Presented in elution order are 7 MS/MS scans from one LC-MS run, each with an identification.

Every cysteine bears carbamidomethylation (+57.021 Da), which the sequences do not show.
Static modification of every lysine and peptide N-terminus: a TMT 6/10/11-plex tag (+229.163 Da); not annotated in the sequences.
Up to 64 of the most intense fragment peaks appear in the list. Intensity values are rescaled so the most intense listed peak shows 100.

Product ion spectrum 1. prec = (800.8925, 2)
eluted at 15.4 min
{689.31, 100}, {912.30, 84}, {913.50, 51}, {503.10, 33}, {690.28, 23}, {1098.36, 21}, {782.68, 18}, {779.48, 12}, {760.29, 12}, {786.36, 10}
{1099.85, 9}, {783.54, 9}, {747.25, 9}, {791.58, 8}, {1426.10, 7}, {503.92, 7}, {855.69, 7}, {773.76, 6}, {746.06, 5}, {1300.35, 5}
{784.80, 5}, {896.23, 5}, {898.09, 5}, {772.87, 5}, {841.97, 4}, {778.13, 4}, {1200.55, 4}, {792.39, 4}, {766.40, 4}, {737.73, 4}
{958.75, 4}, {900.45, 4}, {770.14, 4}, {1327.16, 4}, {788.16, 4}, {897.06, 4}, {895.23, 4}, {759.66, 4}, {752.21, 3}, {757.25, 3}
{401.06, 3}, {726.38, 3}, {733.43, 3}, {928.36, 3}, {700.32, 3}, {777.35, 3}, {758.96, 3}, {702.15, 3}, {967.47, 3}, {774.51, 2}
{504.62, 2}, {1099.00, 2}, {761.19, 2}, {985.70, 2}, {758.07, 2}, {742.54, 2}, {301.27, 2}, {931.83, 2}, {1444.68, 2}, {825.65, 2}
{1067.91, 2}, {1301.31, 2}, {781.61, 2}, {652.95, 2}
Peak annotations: [(301.27, "b1"), (503.10, "b3"), (503.92, "b3 13C"), (689.31, "b5"), (690.28, "b5 13C"), (895.23, "y9-NH3"), (900.45, "b8"), (912.30, "y9"), (913.50, "y9 13C"), (1098.36, "y11"), (1300.35, "y13"), (1301.31, "y13 13C")]
Peptide: ASDADGPGPNSEVR
P(correct): 99%
Not ruled out: -
Precursor mass error: +0.8 ppm
Protein: Protocadherin-16 (Dchs1, E9PVD3)
Location: 1453-1466

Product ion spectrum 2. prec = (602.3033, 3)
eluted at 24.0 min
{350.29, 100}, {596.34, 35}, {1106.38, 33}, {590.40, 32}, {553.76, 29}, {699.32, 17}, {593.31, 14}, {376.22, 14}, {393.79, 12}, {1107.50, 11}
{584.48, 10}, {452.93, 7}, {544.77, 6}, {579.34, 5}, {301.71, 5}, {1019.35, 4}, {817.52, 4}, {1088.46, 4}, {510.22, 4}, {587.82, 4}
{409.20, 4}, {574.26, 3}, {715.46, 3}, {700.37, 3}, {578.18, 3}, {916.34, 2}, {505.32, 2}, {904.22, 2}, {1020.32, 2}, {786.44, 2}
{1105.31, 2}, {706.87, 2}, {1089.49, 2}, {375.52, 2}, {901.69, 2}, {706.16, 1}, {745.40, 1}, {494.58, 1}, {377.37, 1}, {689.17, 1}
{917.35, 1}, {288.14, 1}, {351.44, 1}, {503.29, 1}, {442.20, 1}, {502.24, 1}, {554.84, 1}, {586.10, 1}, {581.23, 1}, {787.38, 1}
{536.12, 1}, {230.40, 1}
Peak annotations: [(301.71, "y3++"), (350.29, "y4++"), (376.22, "y1"), (377.37, "y1 13C"), (393.79, "y5++"), (409.20, "b6++"), (452.93, "b7++"), (505.32, "y2"), (510.22, "b8++"), (544.77, "b9-H2O++"), (553.76, "b9++"), (574.26, "b4"), (593.31, "b10-H2O++"), (596.34, "p-H2O+++"), (699.32, "y4"), (700.37, "y4 13C"), (715.46, "b12++"), (786.44, "y5"), (787.38, "y5 13C"), (817.52, "b6"), (904.22, "b7"), (1019.35, "b8"), (1020.32, "b8 13C"), (1088.46, "b9-H2O"), (1089.49, "b9-H2O 13C"), (1106.38, "b9"), (1107.50, "b9 13C")]
Peptide: DSAADQSDSPPEK
P(correct): 99%
Not ruled out: -
Precursor mass error: -0.6 ppm
Protein: Opioid growth factor receptor-like protein 1 (Ogfrl1, Q8VE52)
Location: 398-410

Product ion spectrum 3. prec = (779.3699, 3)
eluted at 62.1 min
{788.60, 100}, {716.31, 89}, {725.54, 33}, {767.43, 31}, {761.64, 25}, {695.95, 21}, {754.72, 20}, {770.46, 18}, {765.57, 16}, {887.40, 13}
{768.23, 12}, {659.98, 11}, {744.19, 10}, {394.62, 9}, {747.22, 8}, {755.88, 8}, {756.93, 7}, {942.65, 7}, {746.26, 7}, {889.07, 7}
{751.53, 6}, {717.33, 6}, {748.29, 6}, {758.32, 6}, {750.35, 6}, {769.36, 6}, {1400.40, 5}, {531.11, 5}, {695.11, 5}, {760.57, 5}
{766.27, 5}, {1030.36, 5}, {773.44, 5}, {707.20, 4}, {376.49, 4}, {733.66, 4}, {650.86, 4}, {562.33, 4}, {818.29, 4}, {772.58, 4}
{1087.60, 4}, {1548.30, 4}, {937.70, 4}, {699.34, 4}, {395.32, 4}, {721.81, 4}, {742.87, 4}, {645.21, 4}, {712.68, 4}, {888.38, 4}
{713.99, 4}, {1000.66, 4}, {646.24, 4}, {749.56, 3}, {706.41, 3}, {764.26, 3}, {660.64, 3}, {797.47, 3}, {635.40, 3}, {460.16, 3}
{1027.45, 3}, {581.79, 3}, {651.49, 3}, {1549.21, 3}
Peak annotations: [(394.62, "y8++"), (562.33, "y6"), (659.98, "b11-H2O++"), (716.31, "b12-H2O++"), (725.54, "b12++"), (761.64, "b5"), (770.46, "y8-H2O"), (788.60, "y8 or y16++"), (818.29, "b6"), (887.40, "y9"), (888.38, "y9 13C"), (1000.66, "y10"), (1087.60, "y11")]
Peptide: GDEETGPCSSSLVPEGTGATR
P(correct): 90%
Not ruled out: -
Precursor mass error: +3.3 ppm
Protein: Lipopolysaccharide-responsive and beige-like anchor protein (Lrba, Q9ESE1)
Location: 943-963

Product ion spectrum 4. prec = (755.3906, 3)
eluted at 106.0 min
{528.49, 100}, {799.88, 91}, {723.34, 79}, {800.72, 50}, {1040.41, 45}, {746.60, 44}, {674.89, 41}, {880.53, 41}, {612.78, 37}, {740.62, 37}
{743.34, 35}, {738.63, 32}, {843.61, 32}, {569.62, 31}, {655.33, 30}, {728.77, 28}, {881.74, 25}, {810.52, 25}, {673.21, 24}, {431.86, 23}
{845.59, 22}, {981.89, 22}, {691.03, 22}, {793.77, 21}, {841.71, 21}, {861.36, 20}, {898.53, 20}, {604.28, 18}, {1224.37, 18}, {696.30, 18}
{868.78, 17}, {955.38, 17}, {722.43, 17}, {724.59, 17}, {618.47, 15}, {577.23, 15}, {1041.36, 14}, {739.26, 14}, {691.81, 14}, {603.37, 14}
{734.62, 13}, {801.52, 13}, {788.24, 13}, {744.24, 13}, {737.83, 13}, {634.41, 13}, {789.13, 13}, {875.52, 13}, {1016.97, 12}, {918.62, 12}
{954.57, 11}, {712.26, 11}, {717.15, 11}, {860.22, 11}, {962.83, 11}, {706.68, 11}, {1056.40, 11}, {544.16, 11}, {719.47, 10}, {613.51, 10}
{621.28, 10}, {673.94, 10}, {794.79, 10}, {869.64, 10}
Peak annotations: [(528.49, "y6"), (569.62, "b3"), (612.78, "y14++"), (799.88, "y17++"), (841.71, "y9"), (880.53, "b6"), (898.53, "y10"), (981.89, "b18++")]
Peptide: LPEPTLCPATGGSPEPGAAGR
P(correct): 90%
Not ruled out: -
Precursor mass error: +1.3 ppm
Protein: Voltage-dependent R-type calcium channel subunit alpha (Cacna1e, A0A571BF18)
Location: 14-34

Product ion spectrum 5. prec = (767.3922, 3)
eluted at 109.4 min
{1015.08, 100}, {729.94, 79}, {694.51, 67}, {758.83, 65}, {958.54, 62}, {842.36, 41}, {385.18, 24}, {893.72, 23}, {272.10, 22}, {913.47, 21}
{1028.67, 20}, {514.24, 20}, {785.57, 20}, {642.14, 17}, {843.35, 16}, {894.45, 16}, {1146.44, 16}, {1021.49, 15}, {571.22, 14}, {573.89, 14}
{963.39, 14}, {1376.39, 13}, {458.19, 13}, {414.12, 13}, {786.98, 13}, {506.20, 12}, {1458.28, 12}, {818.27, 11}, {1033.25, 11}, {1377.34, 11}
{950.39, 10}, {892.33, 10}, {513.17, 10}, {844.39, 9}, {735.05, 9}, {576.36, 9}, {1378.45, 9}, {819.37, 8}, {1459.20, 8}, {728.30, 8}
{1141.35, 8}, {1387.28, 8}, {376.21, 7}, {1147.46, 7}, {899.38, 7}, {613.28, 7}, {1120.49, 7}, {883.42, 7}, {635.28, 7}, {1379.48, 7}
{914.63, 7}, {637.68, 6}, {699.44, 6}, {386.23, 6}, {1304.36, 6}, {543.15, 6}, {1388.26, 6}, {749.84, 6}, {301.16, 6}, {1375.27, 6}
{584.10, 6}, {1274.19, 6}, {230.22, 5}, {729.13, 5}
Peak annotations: [(272.10, "y2"), (385.18, "y3"), (386.23, "y3 13C"), (514.24, "y4"), (573.89, "b8++"), (613.28, "y5"), (637.68, "b9++"), (694.51, "b10++"), (728.30, "y6"), (729.94, "b11++"), (758.83, "b12++"), (786.98, "b13++"), (818.27, "b5"), (842.36, "y8"), (843.35, "y8 13C"), (893.72, "b15++"), (913.47, "y9"), (958.54, "b16++"), (1015.08, "b17++"), (1033.25, "b7"), (1146.44, "b8"), (1147.46, "b8 13C")]
Peptide: NETDESQIQLAGGDVELPR
P(correct): 99%
Not ruled out: -
Precursor mass error: +2.3 ppm
Protein: Complexin-3 (Cplx3, Q8R1B5)
Location: 85-103

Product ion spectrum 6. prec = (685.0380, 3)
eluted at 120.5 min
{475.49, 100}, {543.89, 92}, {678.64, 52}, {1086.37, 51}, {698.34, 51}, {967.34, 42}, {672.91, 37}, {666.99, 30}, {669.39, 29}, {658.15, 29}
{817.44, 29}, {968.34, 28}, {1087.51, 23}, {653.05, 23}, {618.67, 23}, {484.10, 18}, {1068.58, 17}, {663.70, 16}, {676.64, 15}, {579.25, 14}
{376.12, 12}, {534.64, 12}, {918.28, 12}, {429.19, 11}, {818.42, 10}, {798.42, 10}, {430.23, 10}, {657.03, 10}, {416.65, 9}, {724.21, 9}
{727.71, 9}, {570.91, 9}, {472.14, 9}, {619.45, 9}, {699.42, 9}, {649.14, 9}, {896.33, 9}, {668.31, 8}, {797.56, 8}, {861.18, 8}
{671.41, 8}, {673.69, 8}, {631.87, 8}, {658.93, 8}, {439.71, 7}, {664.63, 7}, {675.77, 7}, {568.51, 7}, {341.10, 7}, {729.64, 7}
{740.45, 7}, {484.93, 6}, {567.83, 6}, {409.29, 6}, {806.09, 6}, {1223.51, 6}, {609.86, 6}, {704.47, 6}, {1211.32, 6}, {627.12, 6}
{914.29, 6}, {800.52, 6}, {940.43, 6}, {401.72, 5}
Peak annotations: [(409.29, "y7++"), (472.14, "b2"), (543.89, "y10++"), (579.25, "y11++"), (609.86, "b10-H2O++"), (618.67, "b10++"), (666.99, "b11++"), (669.39, "y13-H2O++"), (678.64, "y13++"), (698.34, "b4"), (699.42, "b4 13C"), (817.44, "y7"), (818.42, "y7 13C"), (896.33, "b6"), (918.28, "y8"), (967.34, "b7"), (968.34, "b7 13C"), (1086.37, "y10"), (1087.51, "y10 13C")]
Peptide: NQPEPTAPATPMTSLLR
P(correct): 90%
Not ruled out: -
Precursor mass error: +2.2 ppm
Protein: Sodium- and chloride-dependent GABA transporter 2 (Slc6a13, P31649)
Location: 578-594

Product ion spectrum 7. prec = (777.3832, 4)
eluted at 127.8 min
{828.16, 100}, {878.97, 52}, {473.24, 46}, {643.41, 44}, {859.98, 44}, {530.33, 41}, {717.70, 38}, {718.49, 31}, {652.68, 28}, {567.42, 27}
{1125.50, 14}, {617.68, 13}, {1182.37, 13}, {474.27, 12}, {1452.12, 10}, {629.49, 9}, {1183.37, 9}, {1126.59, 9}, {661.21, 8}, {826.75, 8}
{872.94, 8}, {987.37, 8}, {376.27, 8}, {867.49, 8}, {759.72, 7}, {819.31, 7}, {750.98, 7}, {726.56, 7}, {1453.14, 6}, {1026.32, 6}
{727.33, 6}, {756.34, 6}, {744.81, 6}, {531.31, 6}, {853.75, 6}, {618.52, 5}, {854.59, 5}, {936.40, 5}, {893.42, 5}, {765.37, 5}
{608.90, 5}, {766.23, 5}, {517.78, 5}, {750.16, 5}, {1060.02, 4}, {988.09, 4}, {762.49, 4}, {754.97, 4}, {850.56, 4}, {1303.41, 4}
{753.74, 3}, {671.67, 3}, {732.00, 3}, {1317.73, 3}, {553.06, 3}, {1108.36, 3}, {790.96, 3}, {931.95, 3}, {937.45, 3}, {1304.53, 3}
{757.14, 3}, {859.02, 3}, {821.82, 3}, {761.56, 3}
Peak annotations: [(376.27, "y1"), (473.24, "y2"), (530.33, "y3"), (531.31, "y3 13C"), (567.42, "b8++"), (617.68, "b9++"), (629.49, "y4"), (661.21, "b10++"), (828.16, "y14++"), (867.49, "b14++"), (893.42, "y15++"), (931.95, "b15++"), (1060.02, "b18++")]
Peptide: EDSTQEDVTSMPALENAATEEVGPK
P(correct): 90%
Not ruled out: -
Precursor mass error: -0.9 ppm
Protein: Trafficking protein particle complex subunit 12 (Trappc12, Q8K2L8)
Location: 152-176

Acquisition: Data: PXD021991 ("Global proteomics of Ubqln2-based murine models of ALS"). Species listed for the study: Homo sapiens and Mus musculus. The sample: material: hippocampus; tmt channels: Ubqln2 knockout and wild type littermates mixed; method: TMT10-plex SPS-MS3, Orbitrap Fusion; fraction: 4. Peptides were produced with trypsin as the protease. Note that fragmentation was by CID. MS2 resolution: low (0.5 m/z tolerance).